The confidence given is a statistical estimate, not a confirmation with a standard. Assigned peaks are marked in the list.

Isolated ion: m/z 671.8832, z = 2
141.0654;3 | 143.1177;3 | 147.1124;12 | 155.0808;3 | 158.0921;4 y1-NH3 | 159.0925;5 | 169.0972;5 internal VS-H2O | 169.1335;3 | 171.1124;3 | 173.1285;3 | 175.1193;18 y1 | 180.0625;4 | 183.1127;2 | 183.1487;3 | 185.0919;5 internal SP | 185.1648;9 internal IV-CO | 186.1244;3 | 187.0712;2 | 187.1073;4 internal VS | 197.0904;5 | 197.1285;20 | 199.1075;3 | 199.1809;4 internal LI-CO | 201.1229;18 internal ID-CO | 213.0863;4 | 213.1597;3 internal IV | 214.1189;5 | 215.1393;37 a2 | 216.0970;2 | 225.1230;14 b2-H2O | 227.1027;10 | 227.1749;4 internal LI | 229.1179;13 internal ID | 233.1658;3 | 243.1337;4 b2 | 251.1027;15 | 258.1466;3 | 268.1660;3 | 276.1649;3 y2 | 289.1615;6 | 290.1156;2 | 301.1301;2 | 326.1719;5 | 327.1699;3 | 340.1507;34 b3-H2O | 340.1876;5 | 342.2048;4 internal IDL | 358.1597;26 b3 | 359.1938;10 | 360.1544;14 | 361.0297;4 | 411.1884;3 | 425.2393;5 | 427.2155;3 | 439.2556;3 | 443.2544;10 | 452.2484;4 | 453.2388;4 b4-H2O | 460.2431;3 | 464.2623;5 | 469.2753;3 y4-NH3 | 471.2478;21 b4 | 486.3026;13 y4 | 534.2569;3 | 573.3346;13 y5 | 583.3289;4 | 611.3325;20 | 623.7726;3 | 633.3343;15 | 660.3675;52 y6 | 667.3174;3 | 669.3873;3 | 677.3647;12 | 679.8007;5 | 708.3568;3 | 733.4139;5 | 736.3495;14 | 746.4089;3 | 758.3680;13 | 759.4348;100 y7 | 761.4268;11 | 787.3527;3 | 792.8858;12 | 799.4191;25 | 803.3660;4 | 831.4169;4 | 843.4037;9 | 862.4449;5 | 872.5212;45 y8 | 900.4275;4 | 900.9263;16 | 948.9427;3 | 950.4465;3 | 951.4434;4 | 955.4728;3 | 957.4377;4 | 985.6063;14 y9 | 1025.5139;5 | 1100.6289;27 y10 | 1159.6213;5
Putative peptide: EIDLIVSSPLTR (confidence 90%); else ELDLIVSSPLTR (confidence 10%)
The I/L forms fit the peaks equally well.
Calculated mass: 1341.7504 Da; Mass error: +1.1 ppm; Backbone bonds with an ion: 9 of 11; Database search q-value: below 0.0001; Stretches of unproven order: E1-I2, P9-L10

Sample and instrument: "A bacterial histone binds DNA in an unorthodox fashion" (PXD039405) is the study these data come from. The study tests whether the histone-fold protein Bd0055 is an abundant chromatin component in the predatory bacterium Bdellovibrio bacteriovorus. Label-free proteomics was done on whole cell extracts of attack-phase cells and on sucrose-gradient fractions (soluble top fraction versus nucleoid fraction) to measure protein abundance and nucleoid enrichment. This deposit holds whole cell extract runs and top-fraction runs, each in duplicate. Sample details: organism: Bdellovibrio bacteriovorus; material: cells; extract: whole cell extract; method: Q Exactive, HCD, 120 min gradient. Protease: trypsin. Fragmentation by HCD.